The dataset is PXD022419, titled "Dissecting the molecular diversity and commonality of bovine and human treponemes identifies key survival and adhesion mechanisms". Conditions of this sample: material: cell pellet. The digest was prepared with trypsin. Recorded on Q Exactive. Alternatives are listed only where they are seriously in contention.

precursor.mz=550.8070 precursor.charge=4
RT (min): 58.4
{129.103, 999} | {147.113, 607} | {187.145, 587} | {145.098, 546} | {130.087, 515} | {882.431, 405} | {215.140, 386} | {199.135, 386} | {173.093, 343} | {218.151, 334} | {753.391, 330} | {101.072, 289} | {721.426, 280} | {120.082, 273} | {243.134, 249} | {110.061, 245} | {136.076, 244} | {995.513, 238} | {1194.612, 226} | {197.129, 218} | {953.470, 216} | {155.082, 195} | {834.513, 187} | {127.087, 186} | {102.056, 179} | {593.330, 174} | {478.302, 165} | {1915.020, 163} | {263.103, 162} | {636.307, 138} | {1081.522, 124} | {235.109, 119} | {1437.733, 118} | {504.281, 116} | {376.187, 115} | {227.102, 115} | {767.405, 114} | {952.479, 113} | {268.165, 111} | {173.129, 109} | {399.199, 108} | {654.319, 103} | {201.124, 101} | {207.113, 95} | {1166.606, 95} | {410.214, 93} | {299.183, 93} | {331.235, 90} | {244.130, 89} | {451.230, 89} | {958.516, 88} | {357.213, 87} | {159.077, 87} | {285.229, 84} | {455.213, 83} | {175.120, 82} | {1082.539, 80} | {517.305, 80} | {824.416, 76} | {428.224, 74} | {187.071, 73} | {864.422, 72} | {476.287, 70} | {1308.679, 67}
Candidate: ATLEAARPEIDAQIKDFLAK, secure, 99%
PTMs: none; Elemental formula: C98H162N26O31; Mass error: +4.1 ppm; Bonds covered: 10 of 19; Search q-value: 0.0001; Observed mass: 2199.199 Da
Annotated peaks:
m/z 147.113: y1
m/z 218.151: y2
m/z 331.235: y3
m/z 478.302: y4
m/z 593.330: y5
m/z 721.426: y6
m/z 834.513: y7
m/z 517.305: y9^2
m/z 1915.020: y17
m/z 173.093: b2
m/z 129.103: y1-18
m/z 130.087: y1-17
m/z 201.124: y2-17
m/z 155.082: b2-18
m/z 268.165: b3-18
m/z 145.098: a2
m/z 299.183: AAR internal
m/z 357.213: IKD internal
m/z 376.187: DFL internal
m/z 428.224: EAAR internal
m/z 455.213: PEID internal
m/z 504.281: IKDF internal
m/z 101.072: imm. Q
m/z 102.056: imm. E
m/z 120.082: imm. F